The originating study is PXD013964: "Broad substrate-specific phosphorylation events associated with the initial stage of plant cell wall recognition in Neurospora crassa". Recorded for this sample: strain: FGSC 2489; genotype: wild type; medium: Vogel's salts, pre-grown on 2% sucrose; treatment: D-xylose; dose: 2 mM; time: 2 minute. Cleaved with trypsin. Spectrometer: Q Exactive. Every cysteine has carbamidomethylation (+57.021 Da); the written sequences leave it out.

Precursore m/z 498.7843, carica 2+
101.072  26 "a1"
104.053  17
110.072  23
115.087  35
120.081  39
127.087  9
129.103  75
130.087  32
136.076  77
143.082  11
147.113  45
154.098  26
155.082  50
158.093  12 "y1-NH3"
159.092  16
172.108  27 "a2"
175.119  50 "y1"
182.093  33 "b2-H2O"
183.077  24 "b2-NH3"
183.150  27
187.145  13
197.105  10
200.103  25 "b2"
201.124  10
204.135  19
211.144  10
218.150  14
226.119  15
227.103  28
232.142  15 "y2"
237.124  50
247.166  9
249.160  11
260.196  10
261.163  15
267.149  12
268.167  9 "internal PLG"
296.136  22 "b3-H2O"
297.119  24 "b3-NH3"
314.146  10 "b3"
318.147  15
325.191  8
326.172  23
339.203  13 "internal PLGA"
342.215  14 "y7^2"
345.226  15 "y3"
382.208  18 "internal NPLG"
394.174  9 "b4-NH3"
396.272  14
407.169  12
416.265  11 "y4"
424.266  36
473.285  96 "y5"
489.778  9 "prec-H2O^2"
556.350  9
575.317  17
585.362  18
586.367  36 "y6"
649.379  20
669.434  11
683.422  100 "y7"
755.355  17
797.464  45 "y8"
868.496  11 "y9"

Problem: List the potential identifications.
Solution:
- QANPLGAIGR, 99%

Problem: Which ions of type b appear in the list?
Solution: b2 and b3.

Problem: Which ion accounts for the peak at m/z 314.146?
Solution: m/z 314.146: b3, the first 3 residues (QAN), charge 1+.